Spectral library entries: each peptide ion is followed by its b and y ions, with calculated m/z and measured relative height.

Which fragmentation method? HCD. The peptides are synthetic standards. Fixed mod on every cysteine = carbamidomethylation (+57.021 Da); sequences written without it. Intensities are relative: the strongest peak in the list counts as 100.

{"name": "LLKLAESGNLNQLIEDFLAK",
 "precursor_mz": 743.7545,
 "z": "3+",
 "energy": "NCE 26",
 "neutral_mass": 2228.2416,
 "peak_list": [[835.4560, 100, "y7"], [722.3719, 68, "y6"], [948.5400, 47, "y8"], [641.3617, 36, "b12^2"], [926.5306, 24, "b9"], [593.3293, 17, "y5"], [1190.6416, 17, "y10"], [218.1499, 15, "y2"], [1076.5986, 15, "y9"], [668.4341, 14, "b6"], [227.1754, 13, "b2"], [478.3024, 12, "y4"], [697.9037, 12, "b13^2"], [1039.6146, 12, "b10"], [539.3915, 12, "b5"], [577.3324, 11, "b11^2"], [1153.6576, 9, "b11"], [468.3544, 9, "b4"], [147.1128, 9, "y1"], [463.7689, 9, "b9^2"], [520.3110, 9, "b10^2"], [331.2340, 7, "y3"], [418.2316, 6, "y7^2"], [355.2704, 5, "b3"], [812.4876, 5, "b8"], [755.4662, 5, "b7"], [1281.7162, 5, "b12"], [1002.0440, 4, "y18^2"], [538.8030, 4, "y9^2"], [595.8244, 3, "y10^2"], [1058.5861, 3, "y19^2"], [652.3665, 3, "y11^2"], [474.7737, 2, "y8^2"], [876.4805, 2, "b16^2"], [1394.8002, 2, "b13"], [781.4147, 2, "y14^2"], [754.4457, 2, "b14^2"], [709.3879, 1, "y12^2"], [845.9360, 1, "y15^2"], [1042.0753, 1, "b19^2"], [1303.7256, 1, "y11"], [737.8986, 1, "y13^2"], [818.9670, 1, "b15^2"], [950.0148, 1, "b17^2"], [406.7475, 1, "b8^2"]]}

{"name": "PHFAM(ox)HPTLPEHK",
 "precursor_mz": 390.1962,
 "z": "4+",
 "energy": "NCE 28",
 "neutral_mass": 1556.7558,
 "peak_list": [[510.2671, 100, "y4"], [235.1190, 79, "b2"], [468.2133, 63, "b8^2"], [284.1717, 54, "y2"], [255.6372, 41, "y4^2"], [411.2294, 39, "y7^2"], [274.4887, 24, "y7^3"], [413.2143, 23, "y3"], [524.7553, 19, "b9^2"], [369.1630, 17, "b6^2"], [147.1128, 16, "y1"], [487.5750, 15, "y12^3"], [737.3188, 14, "b6"], [312.4779, 12, "b8^3"], [821.4516, 12, "y7"], [600.2599, 11, "b5"], [724.3988, 10, "y6"], [623.3511, 10, "y5"], [479.7589, 10, "y8^2"], [588.7952, 9, "y10^2"], [453.2245, 8, "b4"], [441.8887, 7, "y11^3"], [553.2766, 7, "y9^2"], [142.5895, 6, "y2^2"], [417.6894, 3, "b7^2"], [320.1750, 2, "y8^3"]]}

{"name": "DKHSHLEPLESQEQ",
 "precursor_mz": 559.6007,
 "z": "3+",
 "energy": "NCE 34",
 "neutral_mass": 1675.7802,
 "peak_list": [[147.0764, 100, "y1"], [593.7962, 54, "b10^2"], [847.4057, 45, "b7"], [529.2749, 35, "b9^2"], [472.7329, 26, "b8^2"], [637.3122, 21, "b11^2"], [701.3415, 19, "b12^2"], [424.2065, 19, "b7^2"], [718.3631, 11, "b6"], [276.1190, 10, "y2"], [605.2791, 10, "b5"], [605.2910, 10, "y10^2"], [765.8628, 9, "b13^2"], [1057.5425, 9, "b9"], [1186.5851, 8, "b10"], [244.1292, 7, "b2"], [359.6852, 5, "b6^2"], [830.3890, 5, "y7"], [468.2201, 4, "b4"], [381.1881, 3, "b3"], [944.4584, 3, "b8"], [1273.6172, 3, "b11"]]}